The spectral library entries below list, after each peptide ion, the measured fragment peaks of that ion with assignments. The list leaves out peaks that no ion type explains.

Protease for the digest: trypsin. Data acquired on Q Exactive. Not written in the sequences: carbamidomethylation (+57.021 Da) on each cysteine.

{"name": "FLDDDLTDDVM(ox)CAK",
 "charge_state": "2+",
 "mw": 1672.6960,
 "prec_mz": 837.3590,
 "Mz": [147.1128, 201.1227, 233.1643, 261.1590, 346.0878, 376.1849, 378.1803, 459.1718, 525.2133, 606.2384, 624.2835, 739.3057, 790.3412, 854.3356, 891.3835, 955.3851, 1004.4706, 1068.4653, 1183.4951, 1234.5145, 1298.5227, 1349.5544, 1413.5443],
 "relInt": [107, 26, 999, 268, 157, 69, 140, 101, 112, 28, 71, 102, 68, 236, 310, 505, 76, 110, 67, 53, 30, 258, 241],
 "annotation": ["y1", "y2-NH3", "a2", "b2", "internal DDD", "b3", "y3", "internal LDDD", "y4", "b5", "y5", "y6", "y7-CH4SO", "y7", "y8-CH4SO", "y8", "y9-CH4SO", "y9", "y10", "y11-CH4SO", "y11", "y12-CH4SO", "y12"]}
Assignment confidence: confident, 99%

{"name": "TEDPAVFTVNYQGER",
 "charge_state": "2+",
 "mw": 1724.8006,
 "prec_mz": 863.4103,
 "Mz": [136.0760, 141.1025, 169.0971, 175.1191, 203.1023, 213.0869, 231.0970, 268.1652, 284.1235, 346.1236, 514.2146, 613.2839, 652.3079, 766.3467, 865.4148, 966.4629, 1113.5327, 1212.5986, 1283.6342, 1380.6929],
 "relInt": [80, 39, 224, 82, 45, 18, 19, 129, 190, 123, 84, 106, 41, 206, 181, 392, 999, 249, 65, 121],
 "annotation": ["Y immonium", "internal PA-CO", "internal PA", "y1", "a2", "b2-H2O", "b2", "internal PAV", "internal DPA", "b3", "b5", "b6", "y5", "y6", "y7", "y8", "y9", "y10", "y11", "y12"]}
Assignment confidence: confident, 99%

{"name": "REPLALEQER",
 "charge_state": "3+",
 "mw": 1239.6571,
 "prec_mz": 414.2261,
 "Mz": [158.0923, 175.1186, 286.1498, 383.2018, 432.2182, 468.2913, 496.2859, 539.3294, 543.2507, 561.2601, 567.3228, 674.3434, 680.4063, 745.3806],
 "relInt": [39, 879, 358, 299, 454, 247, 644, 438, 163, 846, 999, 405, 44, 169],
 "annotation": ["y1-NH3", "y1", "b2", "b3", "y3", "a4", "b4", "a5", "y4-H2O", "y4", "b5", "y5", "b6", "y6"]}
Assignment confidence: confident, 99%